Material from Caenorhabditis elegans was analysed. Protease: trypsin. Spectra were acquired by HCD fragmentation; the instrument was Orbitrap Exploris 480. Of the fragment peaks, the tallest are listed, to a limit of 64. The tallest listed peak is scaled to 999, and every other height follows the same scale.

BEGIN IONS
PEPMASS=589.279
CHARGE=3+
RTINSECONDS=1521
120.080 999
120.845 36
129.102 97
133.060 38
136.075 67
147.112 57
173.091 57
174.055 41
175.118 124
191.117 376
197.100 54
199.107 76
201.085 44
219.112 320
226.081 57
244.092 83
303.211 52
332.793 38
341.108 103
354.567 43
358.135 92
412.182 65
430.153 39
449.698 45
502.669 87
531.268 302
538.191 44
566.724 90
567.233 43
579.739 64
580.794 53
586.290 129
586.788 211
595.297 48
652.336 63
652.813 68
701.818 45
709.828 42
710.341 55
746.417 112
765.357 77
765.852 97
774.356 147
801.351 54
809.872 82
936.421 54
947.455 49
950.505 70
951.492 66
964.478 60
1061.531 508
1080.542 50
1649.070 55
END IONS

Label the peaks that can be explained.
m/z 175.118: y1 +R
m/z 303.211: y2 +K
m/z 746.417: y6
m/z 964.478: y7 +W(diox)
m/z 1061.531: y8 +P
m/z 531.268: y8^2
m/z 595.297: y9^2 +Q
m/z 652.813: y10^2 +D
m/z 709.828: y11^2 +N
m/z 774.356: y12^2 +E
m/z 809.872: y13^2 +A
m/z 219.112: b2 +FA
m/z 947.455: y7-NH3
m/z 586.290: y9-H2O^2
m/z 586.788: y9-NH3^2
m/z 765.357: y12-H2O^2
m/z 801.351: y13-NH3^2
m/z 191.117: a2
m/z 173.091: int(AE-CO)
m/z 201.085: int(AE)
m/z 226.081: int(EN-H2O)
m/z 244.092: int(EN)
m/z 358.135: int(NDQ)
m/z 430.153: int(AEND)
m/z 120.080: imm F
m/z 765.852: y12-H2O^2 iso1

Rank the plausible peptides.
FAENDQPW(diox)SENIKR (prob. 0.90)

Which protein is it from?
Vitellogenin-6 (vit-6, P18948), residues 137 to 150.

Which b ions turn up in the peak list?
b2.